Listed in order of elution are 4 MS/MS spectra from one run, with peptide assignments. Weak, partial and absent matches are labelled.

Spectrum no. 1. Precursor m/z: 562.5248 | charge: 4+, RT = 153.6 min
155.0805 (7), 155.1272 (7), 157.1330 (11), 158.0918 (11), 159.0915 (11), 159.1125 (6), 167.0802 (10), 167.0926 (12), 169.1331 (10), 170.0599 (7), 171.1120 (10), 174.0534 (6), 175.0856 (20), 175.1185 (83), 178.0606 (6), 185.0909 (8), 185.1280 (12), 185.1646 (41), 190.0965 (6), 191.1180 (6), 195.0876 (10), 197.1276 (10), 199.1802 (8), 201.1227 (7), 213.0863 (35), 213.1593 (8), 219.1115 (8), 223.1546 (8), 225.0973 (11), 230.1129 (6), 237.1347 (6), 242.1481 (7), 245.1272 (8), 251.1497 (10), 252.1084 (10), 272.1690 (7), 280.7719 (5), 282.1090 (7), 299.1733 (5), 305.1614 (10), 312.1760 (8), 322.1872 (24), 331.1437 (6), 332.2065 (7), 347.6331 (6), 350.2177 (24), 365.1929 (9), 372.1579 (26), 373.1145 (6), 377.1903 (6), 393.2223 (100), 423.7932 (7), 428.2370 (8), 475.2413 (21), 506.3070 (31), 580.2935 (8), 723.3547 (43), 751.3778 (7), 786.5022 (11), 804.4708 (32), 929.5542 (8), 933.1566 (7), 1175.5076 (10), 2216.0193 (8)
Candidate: LVHSTDRPFVC(cam)PDC(cam)GLAFR (prob. 0.90)
Elemental formula: C98H151N29O28S2; Explained intensity: 57%; Protein: Zinc finger protein 579 (ZNF579, Q8NAF0); Species: Homo sapiens
What each peak is:
155.0805 7 ?
155.1272 7 ?
157.1330 11 LA-CO internal
158.0918 11 y1-NH3
159.0915 11 ?
159.1125 6 ?
167.0802 10 ?
167.0926 12 ?
169.1331 10 ?
170.0599 7 ?
171.1120 10 GL internal
174.0534 6 ?
175.0856 20 ?
175.1185 83 y1
178.0606 6 ?
185.0909 8 PD-CO internal
185.1280 12 LA internal
185.1646 41 a2
190.0965 6 ?
191.1180 6 AF-CO internal
195.0876 10 ?
197.1276 10 ?
199.1802 8 ?
201.1227 7 ?
213.0863 35 PD internal
213.1593 8 b2
219.1115 8 AF internal
223.1546 8 ?
225.0973 11 HS internal
230.1129 6 ?
237.1347 6 VH internal
242.1481 7 GLA internal
245.1272 8 PF internal
251.1497 10 ?
252.1084 10 ?
272.1690 7 ?
280.7719 5 ?
282.1090 7 ?
299.1733 5 ?
305.1614 10 y2-NH3
312.1760 8 ?
322.1872 24 y2
331.1437 6 C(cam)GL internal
332.2065 7 b3-H2O
347.6331 6 ?
350.2177 24 b3
365.1929 9 ?
372.1579 26 ?
373.1145 6 C(cam)PD internal
377.1903 6 ?
393.2223 100 y3
423.7932 7 ?
428.2370 8 ?
475.2413 21 ?
506.3070 31 y4
580.2935 8 ?
723.3547 43 y6
751.3778 7 ?
786.5022 11 ?
804.4708 32 ?
929.5542 8 ?
933.1566 7 ?
1175.5076 10 ?
2216.0193 8 ?

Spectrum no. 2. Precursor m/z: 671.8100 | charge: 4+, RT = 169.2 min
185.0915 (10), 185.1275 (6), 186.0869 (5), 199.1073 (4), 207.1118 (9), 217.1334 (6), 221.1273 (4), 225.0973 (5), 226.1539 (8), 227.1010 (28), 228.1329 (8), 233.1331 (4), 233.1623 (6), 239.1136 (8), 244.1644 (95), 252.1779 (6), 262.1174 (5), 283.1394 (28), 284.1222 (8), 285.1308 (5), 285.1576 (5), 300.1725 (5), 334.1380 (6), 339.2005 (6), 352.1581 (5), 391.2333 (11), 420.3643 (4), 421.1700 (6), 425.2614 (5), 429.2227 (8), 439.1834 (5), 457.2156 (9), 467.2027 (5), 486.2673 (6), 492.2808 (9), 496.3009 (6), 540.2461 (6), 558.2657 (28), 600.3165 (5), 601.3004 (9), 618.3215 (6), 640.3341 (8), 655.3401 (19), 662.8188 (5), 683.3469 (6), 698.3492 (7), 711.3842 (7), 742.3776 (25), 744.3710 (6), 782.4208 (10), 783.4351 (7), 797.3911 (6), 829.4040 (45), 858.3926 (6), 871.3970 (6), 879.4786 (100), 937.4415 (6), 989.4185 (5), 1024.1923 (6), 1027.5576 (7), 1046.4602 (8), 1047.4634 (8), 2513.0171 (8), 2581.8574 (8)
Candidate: ATFHTPFSHLGQSPEGC(cam)SSYTFPK at M+1 (prob. 0.85); alternatively something unlisted (prob. 0.15)
Elemental formula: C121H171N31O37S; Explained intensity: 41%; Protein: Enoyl-CoA delta isomerase 2 (ECI2, O75521); Species: Homo sapiens
What each peak is:
185.0915 10 ?
185.1275 6 ?
186.0869 5 ?
199.1073 4 ?
207.1118 9 ?
217.1334 6 ?
221.1273 4 ?
225.0973 5 ?
226.1539 8 y2-H2O
227.1010 28 ?
228.1329 8 ?
233.1331 4 ?
233.1623 6 ?
239.1136 8 ?
244.1644 95 y2
252.1779 6 ?
262.1174 5 ?
283.1394 28 ?
284.1222 8 PEG internal
285.1308 5 ?
285.1576 5 ?
300.1725 5 ?
334.1380 6 ?
339.2005 6 ?
352.1581 5 ?
391.2333 11 y3
420.3643 4 ?
421.1700 6 ?
425.2614 5 ?
429.2227 8 a4
439.1834 5 SSYT internal
457.2156 9 b4
467.2027 5 ?
486.2673 6 ?
492.2808 9 y4
496.3009 6 ?
540.2461 6 b5-H2O
558.2657 28 b5
600.3165 5 ?
601.3004 9 ?
618.3215 6 ?
640.3341 8 ?
655.3401 19 y5
662.8188 5 b12^2
683.3469 6 ?
698.3492 7 ?
711.3842 7 ?
742.3776 25 y6
744.3710 6 ?
782.4208 10 ?
783.4351 7 ?
797.3911 6 ?
829.4040 45 y7
858.3926 6 ?
871.3970 6 y23^3
879.4786 100 ?
937.4415 6 ?
989.4185 5 ?
1024.1923 6 ?
1027.5576 7 ?
1046.4602 8 y9
1047.4634 8 y9 isotope
2513.0171 8 ?
2581.8574 8 ?

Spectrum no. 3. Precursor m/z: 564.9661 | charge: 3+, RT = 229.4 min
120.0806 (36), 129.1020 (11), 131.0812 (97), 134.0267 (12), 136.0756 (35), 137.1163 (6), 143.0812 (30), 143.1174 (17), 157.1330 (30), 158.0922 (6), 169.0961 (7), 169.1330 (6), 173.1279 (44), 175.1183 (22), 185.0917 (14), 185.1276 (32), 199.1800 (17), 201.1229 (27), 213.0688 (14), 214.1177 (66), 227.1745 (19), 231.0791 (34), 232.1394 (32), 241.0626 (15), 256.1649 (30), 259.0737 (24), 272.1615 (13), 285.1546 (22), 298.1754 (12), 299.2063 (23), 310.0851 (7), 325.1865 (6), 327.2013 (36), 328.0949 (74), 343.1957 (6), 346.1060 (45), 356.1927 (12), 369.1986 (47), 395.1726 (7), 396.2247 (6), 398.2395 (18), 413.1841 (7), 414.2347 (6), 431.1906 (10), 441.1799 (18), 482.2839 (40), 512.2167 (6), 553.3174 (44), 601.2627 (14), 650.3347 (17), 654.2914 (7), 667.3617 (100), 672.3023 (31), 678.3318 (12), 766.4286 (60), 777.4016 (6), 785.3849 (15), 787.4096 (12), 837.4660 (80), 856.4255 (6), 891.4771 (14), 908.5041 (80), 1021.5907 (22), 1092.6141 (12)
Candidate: C(cam)PSIAAAIAAVNALHGR at M+1 (prob. 0.90)
Elemental formula: C72H122N24O21S; Explained intensity: 48%; Protein: RNA-binding protein 39 (RBM39, Q14498); Species: Homo sapiens
What each peak is:
120.0806 36 ?
129.1020 11 ?
131.0812 97 ?
134.0267 12 ?
136.0756 35 ?
137.1163 6 ?
143.0812 30 ?
143.1174 17 ?
157.1330 30 ?
158.0922 6 y1-NH3
169.0961 7 ?
169.1330 6 ?
173.1279 44 ?
175.1183 22 y1
185.0917 14 ?
185.1276 32 ?
199.1800 17 ?
201.1229 27 ?
213.0688 14 ?
214.1177 66 AAA internal
227.1745 19 ?
231.0791 34 ?
232.1394 32 y2
241.0626 15 ?
256.1649 30 IAA internal
259.0737 24 ?
272.1615 13 SIA internal
285.1546 22 AVN internal
298.1754 12 PSI internal
299.2063 23 ?
310.0851 7 ?
325.1865 6 ?
327.2013 36 IAAA internal
328.0949 74 ?
343.1957 6 SIAA internal
346.1060 45 ?
356.1927 12 AAVN internal
369.1986 47 y3
395.1726 7 ?
396.2247 6 ?
398.2395 18 VNAL internal
413.1841 7 ?
414.2347 6 ?
431.1906 10 ?
441.1799 18 ?
482.2839 40 y4
512.2167 6 ?
553.3174 44 y5
601.2627 14 ?
650.3347 17 y6-NH3
654.2914 7 ?
667.3617 100 y6
672.3023 31 ?
678.3318 12 ?
766.4286 60 y7
777.4016 6 ?
785.3849 15 ?
787.4096 12 ?
837.4660 80 y8
856.4255 6 ?
891.4771 14 y9-NH3
908.5041 80 y9
1021.5907 22 y10
1092.6141 12 y11

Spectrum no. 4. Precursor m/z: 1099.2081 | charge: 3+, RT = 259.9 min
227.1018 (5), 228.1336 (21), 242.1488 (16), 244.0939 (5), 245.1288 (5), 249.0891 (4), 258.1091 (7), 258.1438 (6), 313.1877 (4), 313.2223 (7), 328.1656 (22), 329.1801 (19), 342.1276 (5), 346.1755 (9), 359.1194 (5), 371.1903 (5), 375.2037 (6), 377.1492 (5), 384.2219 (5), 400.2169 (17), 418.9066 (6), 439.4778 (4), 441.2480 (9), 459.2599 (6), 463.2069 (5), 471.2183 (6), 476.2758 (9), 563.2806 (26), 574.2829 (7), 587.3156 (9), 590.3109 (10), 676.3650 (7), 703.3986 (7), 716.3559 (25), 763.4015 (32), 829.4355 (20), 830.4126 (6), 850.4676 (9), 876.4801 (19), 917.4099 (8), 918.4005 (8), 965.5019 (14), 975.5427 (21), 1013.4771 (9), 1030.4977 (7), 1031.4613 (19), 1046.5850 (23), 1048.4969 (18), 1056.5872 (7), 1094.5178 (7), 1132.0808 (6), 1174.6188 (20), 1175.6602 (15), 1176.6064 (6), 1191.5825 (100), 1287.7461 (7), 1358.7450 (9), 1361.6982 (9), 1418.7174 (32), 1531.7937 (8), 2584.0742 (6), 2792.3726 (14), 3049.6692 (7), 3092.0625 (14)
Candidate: NLNEDTTFLPFTLQ(deam)ELGGLPEDFLNSLEK (prob. 0.55); alternatively NLNEDTTFLPFTLQELGGLPEDFLNSLEK at M+1 (prob. 0.35)
Protein: Thimet oligopeptidase (THOP1, P52888); Species: Homo sapiens
What each peak is, taking the likeliest candidate:
227.1018 5 ?
228.1336 21 b2
242.1488 16 ?
244.0939 5 ?
245.1288 5 ?
249.0891 4 ?
258.1091 7 ?
258.1438 6 y2-H2O
313.1877 4 ?
313.2223 7 ?
328.1656 22 PFT-H2O internal
329.1801 19 ?
342.1276 5 PED internal
346.1755 9 PFT internal
359.1194 5 NED internal
371.1903 5 ?
375.2037 6 FLN internal
377.1492 5 ?
384.2219 5 ?
400.2169 17 ?
418.9066 6 ?
439.4778 4 ?
441.2480 9 ?
459.2599 6 TFLP internal
463.2069 5 ?
471.2183 6 b4
476.2758 9 y4
563.2806 26 ?
574.2829 7 ?
587.3156 9 ?
590.3109 10 y5
676.3650 7 ?
703.3986 7 y6
716.3559 25 ?
763.4015 32 ?
829.4355 20 ?
830.4126 6 ?
850.4676 9 y7
876.4801 19 ?
917.4099 8 b8-H2O
918.4005 8 b8-NH3
965.5019 14 y8
975.5427 21 ?
1013.4771 9 ?
1030.4977 7 b9-H2O
1031.4613 19 b9-NH3
1046.5850 23 ?
1048.4969 18 b9
1056.5872 7 ?
1094.5178 7 y9
1132.0808 6 ?
1174.6188 20 ?
1175.6602 15 ?
1176.6064 6 ?
1191.5825 100 y10
1287.7461 7 ?
1358.7450 9 ?
1361.6982 9 y12
1418.7174 32 y13
1531.7937 8 y14
2584.0742 6 ?
2792.3726 14 ?
3049.6692 7 ?
3092.0625 14 ?

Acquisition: Sample species: Homo sapiens. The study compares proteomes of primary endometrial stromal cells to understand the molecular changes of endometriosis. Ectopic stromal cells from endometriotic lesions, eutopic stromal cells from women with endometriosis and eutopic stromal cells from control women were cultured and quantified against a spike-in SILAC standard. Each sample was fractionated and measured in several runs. Primary stromal cell lysates mixed with a heavy SILAC spike-in standard, digested, fractionated into about 6 fractions and analysed by LC-MS/MS on a Q Exactive Orbitrap. The sample: method: SILAC spike-in standard, Q Exactive LC-MS/MS. The digesting enzyme was trypsin. Spectra were acquired by HCD fragmentation.